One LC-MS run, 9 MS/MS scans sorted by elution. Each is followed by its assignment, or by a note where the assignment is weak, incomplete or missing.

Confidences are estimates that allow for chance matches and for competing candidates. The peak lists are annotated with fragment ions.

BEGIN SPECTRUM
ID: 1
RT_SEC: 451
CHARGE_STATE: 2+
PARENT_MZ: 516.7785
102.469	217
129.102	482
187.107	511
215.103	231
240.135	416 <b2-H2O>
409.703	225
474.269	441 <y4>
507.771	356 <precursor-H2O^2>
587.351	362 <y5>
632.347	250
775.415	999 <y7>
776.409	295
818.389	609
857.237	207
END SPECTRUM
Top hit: EKGMIVAER (0.90)

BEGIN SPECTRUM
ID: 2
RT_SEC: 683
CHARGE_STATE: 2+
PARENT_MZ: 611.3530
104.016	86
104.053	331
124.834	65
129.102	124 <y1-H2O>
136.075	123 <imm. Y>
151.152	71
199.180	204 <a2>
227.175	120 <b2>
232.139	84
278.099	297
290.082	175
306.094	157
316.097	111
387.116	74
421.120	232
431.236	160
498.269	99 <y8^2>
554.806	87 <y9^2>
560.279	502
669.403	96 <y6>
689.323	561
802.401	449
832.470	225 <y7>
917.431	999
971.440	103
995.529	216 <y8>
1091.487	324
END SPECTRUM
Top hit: ILYYSGKIHK (0.90)

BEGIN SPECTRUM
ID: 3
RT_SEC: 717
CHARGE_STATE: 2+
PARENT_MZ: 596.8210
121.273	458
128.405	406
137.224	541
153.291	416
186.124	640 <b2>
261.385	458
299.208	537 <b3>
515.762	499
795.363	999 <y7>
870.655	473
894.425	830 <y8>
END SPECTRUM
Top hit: GKIVGGIYDDR (0.90)

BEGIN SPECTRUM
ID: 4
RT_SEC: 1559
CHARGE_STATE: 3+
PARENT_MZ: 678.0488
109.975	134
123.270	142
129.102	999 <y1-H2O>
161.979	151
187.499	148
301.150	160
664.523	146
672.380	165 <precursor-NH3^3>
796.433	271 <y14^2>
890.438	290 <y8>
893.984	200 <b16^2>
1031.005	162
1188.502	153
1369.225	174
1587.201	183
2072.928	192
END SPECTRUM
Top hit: KVNVPSYLIKEGDTIEVK (0.60)

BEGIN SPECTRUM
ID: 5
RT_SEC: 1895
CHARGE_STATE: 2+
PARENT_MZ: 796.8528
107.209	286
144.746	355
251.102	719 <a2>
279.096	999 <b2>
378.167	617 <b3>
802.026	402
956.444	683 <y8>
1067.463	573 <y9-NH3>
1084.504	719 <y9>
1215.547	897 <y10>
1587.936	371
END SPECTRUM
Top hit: DYVMQDGDVTFFR (0.90)

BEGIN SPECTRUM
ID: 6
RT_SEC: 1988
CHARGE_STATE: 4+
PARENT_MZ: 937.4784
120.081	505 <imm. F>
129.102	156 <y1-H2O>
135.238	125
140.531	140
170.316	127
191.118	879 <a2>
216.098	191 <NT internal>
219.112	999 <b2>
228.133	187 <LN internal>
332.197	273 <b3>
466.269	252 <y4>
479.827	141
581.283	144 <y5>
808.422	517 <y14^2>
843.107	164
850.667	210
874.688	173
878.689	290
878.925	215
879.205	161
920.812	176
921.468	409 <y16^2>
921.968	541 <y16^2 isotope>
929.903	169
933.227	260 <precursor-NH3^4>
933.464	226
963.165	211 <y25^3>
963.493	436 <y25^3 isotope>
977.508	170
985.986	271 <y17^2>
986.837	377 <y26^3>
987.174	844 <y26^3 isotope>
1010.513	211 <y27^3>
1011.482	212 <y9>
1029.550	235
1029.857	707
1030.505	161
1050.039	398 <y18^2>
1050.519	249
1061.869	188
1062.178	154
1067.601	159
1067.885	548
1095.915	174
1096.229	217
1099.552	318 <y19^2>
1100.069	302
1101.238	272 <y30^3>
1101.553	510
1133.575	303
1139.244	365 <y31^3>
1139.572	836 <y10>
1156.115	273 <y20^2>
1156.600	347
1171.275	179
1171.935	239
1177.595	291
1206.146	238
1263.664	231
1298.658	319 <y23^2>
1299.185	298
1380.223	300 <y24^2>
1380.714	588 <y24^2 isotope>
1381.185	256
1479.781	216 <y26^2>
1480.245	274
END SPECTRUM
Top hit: AFLNTNGAAQYADVLVKEPEPLHEKSETIDFTAK (0.99)

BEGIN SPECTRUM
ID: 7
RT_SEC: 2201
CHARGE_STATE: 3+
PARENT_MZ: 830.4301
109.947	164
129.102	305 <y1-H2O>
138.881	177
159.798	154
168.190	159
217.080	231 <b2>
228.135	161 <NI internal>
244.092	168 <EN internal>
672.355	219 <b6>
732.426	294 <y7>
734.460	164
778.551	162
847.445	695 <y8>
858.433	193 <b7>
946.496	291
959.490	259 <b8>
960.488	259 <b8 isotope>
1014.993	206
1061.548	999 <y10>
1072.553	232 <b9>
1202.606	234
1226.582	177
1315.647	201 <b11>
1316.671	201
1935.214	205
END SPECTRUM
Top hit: TDEVKVWTLENIDVDTSNIGLK (0.90)

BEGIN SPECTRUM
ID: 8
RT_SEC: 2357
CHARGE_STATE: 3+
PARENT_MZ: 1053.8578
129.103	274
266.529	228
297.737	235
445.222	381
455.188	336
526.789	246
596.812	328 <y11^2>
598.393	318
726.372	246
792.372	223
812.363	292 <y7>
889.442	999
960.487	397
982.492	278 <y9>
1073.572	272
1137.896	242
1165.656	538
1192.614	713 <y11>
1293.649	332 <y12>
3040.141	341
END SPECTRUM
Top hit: IRFGYEDVIAAGGSESTITPLGIAGFQSM[Oxidation]R (0.60)

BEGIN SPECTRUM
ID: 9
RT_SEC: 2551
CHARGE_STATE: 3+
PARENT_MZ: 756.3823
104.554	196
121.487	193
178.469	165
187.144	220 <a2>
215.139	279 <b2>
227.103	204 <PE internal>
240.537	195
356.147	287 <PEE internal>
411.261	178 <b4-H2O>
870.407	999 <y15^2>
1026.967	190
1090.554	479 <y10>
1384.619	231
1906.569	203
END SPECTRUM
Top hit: LTITVPEEYMGDIMGDLNKK (0.60)

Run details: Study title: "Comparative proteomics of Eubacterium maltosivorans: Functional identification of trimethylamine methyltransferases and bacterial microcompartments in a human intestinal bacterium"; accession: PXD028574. The analysed material came from Eubacterium maltosivorans. The sample: material: cells; medium: basal medium with 2.5 g/L peptone and 2.5 g/L yeast extract; time: late exponential phase. The enzyme used for digestion was trypsin. Which instrument and fragmentation? Orbitrap Exploris 480 and HCD.